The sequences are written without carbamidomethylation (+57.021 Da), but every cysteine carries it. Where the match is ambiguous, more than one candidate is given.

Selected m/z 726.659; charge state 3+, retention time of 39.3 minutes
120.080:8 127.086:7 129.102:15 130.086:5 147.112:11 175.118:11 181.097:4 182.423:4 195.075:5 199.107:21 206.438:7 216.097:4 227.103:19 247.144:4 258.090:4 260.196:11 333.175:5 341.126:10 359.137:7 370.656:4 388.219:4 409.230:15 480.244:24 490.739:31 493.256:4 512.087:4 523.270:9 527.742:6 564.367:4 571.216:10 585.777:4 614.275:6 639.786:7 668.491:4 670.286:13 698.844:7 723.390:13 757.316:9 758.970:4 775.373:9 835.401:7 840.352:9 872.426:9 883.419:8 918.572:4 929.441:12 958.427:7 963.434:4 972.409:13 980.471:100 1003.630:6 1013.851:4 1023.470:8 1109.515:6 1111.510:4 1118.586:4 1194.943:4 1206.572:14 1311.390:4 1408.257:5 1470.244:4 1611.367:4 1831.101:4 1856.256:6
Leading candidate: PTCPDVSTNPEPCSLNPHR
Confidence: near certain, 99%
Not ruled out: none close
Theoretical neutral mass: 2176.9630 Da | Explained intensity: 57% | From protein: Mucin-2 (MUC2, Q02817) | Position in protein: 1025-1043 | Species: Homo sapiens | Neutral mass: 2176.955 Da
Fragment annotation: [(175.12, "y1"), (181.10, "b2-H2O"), (199.11, "b2"), (216.10, "internal-TN"), (227.10, "internal-PE"), (258.09, "internal-CP"), (341.13, "b3-H2O"), (359.14, "b3"), (409.23, "y3"), (490.74, "y8 2+"), (523.27, "y4"), (571.22, "b5"), (614.28, "internal-PDVSTN"), (670.29, "b6"), (723.39, "y6"), (757.32, "b7"), (840.35, "b8-H2O"), (883.42, "y7"), (963.43, "y8-NH3"), (972.41, "b9"), (980.47, "y8"), (1109.52, "y9"), (1206.57, "y10")]

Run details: Sample source (organism): Homo sapiens. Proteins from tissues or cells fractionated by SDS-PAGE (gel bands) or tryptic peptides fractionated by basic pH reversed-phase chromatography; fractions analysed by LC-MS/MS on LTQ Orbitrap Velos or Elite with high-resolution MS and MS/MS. The sample: clinical group: histologically normal; time: adult; material: colon; extract: basic reversed-phase peptide fractionation; method: basic reversed-phase fractionation, LTQ Orbitrap Elite; fraction: 21. The method of fragmentation was HCD.